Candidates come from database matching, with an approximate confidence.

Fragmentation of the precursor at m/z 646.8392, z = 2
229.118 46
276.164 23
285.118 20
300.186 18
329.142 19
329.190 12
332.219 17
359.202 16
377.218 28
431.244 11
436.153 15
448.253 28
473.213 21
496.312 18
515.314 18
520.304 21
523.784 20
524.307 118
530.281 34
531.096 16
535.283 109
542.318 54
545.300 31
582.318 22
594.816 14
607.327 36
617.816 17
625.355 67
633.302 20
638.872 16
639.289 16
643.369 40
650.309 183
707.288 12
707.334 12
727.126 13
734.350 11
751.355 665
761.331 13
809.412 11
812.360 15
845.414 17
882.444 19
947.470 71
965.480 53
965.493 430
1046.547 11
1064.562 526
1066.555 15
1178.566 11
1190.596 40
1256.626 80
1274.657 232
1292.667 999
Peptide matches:
* EVVK[hydroxyisobutyryl]TDSATTR (highly likely)
Mods: hydroxyisobutyrylation on K4
Elemental formula: C53H93N15O22
Calculated mass: 1291.6620 Da
Explained intensity: 80%
Bond coverage: 9 of 10
Source protein: Zinc finger protein ZPR1 (Zpr1, Q62384)
Location: 116-126
Taxon: Mus musculus
Ion assignments:
276.164 → y2
377.218 → y3
448.253 → y4
535.283 → y5
650.309 → y6
751.355 → y7
965.493 → y8
1064.562 → y9
582.318 → y10 2+
229.118 → b2
542.318 → b4
643.369 → b5
845.414 → b7
359.202 → y3-H2O
947.470 → y8-H2O
1046.547 → y9-H2O
523.784 → y9-H2O 2+
524.307 → b4-H2O
625.355 → b5-H2O
300.186 → a3
1292.667 → precursor
530.281 → internal-VK[hydroxyisobutyryl]TD

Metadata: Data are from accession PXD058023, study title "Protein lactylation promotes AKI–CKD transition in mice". Organism of origin: Mus musculus. Sample details: material: kidney. Digestion was done with trypsin. Spectrometer: timsTOF Pro. Fragment m/z values are singly charged equivalents where a charge could be assigned, and as recorded otherwise.